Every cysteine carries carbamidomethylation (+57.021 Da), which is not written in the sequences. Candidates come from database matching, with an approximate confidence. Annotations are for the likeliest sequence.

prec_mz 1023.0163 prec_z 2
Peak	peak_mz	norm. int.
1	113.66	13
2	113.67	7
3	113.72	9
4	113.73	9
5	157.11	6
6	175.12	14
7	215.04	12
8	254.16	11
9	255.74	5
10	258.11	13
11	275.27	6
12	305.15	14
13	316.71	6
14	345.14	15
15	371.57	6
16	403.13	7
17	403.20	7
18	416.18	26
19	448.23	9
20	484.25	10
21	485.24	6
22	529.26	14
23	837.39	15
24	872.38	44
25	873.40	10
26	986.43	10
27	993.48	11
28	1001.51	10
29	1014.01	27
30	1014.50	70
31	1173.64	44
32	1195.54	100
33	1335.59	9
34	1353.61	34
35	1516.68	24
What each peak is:
1014.50	parent-NH3(2+)
872.38	b7
1173.64	y11
1014.01	parent-H2O(2+)
837.39	y15-NH3(2+)
175.12	y1
254.16	b2
484.25	b4
986.43	b8
157.11	y1-H2O
Peptide matches:
1) RPTEICDNPQFIIGGATR (prob. 0.90)
Modifications: only the fixed ones
Share of listed intensity explained: 40%
Bonds covered: 5 of 17

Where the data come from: Source species: Sus scrofa domesticus. Digest: trypsin. The instrument was Q Exactive HF, and the fragmentation method was HCD.